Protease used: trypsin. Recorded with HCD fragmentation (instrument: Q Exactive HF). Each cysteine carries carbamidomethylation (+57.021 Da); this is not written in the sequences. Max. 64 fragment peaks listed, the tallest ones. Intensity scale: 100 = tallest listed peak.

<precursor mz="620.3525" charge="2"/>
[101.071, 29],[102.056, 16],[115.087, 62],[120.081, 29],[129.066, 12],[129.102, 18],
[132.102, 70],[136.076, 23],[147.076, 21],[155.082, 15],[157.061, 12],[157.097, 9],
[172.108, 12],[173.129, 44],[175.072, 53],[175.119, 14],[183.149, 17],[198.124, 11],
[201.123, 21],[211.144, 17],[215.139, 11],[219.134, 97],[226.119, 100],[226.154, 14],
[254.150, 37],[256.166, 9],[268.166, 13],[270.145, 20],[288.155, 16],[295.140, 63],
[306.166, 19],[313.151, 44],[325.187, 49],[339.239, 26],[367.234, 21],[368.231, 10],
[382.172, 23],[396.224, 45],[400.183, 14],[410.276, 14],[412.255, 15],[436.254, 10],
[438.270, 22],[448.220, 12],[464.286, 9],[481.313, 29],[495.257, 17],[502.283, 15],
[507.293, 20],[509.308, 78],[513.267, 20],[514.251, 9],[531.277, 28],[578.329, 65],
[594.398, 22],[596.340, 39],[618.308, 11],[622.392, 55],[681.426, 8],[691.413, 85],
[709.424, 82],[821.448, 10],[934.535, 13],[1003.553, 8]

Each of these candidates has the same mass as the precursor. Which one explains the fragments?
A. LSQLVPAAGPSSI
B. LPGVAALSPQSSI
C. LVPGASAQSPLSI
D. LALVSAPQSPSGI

B; LPGVAALSPQSSI.

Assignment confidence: confident, 99%
Peak identities: imm Q at 101.071; y1+ at 132.102; a2+ at 183.149; y2-H2O+ at 201.123; b2+ at 211.144; y2+ at 219.134; PGV internal at 254.150; AAL internal at 256.166; b3+ at 268.166; y3-H2O+ at 288.155; SPQ-H2O internal at 295.140; y3+ at 306.166; SPQ internal at 313.151; PGVA internal at 325.187; a4+ at 339.239; b4+ at 367.234; PGVAA internal at 396.224; SPQS internal at 400.183; a5+ at 410.276; b5+ at 438.270; a6+ at 481.313; b6+ at 509.308; y5-H2O+ at 513.267; y5-NH3+ at 514.251; y5+ at 531.277; a7+ at 594.398; y6+ at 618.308; b7+ at 622.392; a8+ at 681.426; b8-H2O+ at 691.413; b8+ at 709.424; b10+ at 934.535; b11-H2O+ at 1003.553